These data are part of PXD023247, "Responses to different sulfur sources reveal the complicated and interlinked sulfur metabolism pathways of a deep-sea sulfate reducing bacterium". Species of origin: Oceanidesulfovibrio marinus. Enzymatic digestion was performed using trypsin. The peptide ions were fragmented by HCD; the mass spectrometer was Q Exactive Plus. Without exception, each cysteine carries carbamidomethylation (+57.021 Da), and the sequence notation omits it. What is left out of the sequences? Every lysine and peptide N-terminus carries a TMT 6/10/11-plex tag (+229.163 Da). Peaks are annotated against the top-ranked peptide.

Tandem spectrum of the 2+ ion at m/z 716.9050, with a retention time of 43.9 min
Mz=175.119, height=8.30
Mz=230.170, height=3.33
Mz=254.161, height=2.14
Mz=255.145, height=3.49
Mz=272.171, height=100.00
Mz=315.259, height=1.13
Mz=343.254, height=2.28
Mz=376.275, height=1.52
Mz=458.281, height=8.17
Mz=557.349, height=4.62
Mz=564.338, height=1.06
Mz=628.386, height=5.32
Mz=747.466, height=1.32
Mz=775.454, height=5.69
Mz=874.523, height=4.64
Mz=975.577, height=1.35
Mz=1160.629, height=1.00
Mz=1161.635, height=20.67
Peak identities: 175.119 y1, 272.171 y2, 343.254 b1, 458.281 b2, 557.349 b3, 628.386 b4, 775.454 b5, 874.523 b6, 975.577 b7, 1161.635 b9, 254.161 y2-H2O, 255.145 y2-NH3, 315.259 a1, 230.170 whole tag
Candidate sequences:
1. LDVAFVTADPR (secure, 99%)
Monoisotopic mass: 1431.7925 Da
Error: +2.1 ppm
Backbone bonds with an ion: 9 of 10
From protein: MBL fold metallo-hydrolase (DQK91_14995, A0A6P1ZEC7)